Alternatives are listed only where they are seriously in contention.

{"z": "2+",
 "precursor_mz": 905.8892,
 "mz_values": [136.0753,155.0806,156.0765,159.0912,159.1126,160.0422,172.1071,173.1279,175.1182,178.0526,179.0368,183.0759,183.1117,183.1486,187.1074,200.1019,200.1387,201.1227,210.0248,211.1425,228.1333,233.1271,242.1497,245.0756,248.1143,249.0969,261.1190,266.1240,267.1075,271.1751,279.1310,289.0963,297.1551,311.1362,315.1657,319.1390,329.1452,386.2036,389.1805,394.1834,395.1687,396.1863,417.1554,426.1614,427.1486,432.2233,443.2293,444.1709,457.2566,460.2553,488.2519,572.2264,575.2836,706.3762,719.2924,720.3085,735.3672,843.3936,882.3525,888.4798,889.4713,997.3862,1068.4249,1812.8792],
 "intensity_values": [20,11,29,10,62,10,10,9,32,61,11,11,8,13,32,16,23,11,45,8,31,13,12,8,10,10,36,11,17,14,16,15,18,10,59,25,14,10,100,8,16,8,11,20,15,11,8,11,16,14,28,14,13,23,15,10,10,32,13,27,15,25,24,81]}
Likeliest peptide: SVQAEDLADYFC(+57.02)QQH
Assignment confidence: 0.99
PTMs: carbamidomethylation on C12 | Calculated mass: 1809.7628 Da | Mass error: +0.6 ppm | Explained intensity: 31% | Bonds covered: 9 of 14 | Termini: one end was not made by the enzyme | Stretches of unproven order: S1-V2, E5-L7, C12-Q14
Annotated peaks: 136.0753 -> imm. Y, 156.0765 -> y1, 159.1126 -> a2, 187.1074 -> b2, 266.1240 -> y2-H2O, 267.1075 -> y2-NH3, 297.1551 -> b3-H2O, 311.1362 -> int. QAE-H2O, 315.1657 -> b3, 329.1452 -> int. QAE, 386.2036 -> b4, 394.1834 -> y3-H2O, 395.1687 -> y3-NH3, 417.1554 -> int. C(+57.02)QQ, 444.1709 -> int. QAED, 572.2264 -> y4, 719.2924 -> y5, 882.3525 -> y6, 997.3862 -> y7, 1068.4249 -> y8

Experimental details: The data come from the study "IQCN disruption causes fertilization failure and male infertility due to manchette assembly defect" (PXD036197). Species: Mus musculus. Cleavage enzyme: trypsin. Data were collected on Q Exactive HF. Multiply charged fragments may be listed at their singly charged m/z, since the data were charge-deconvoluted.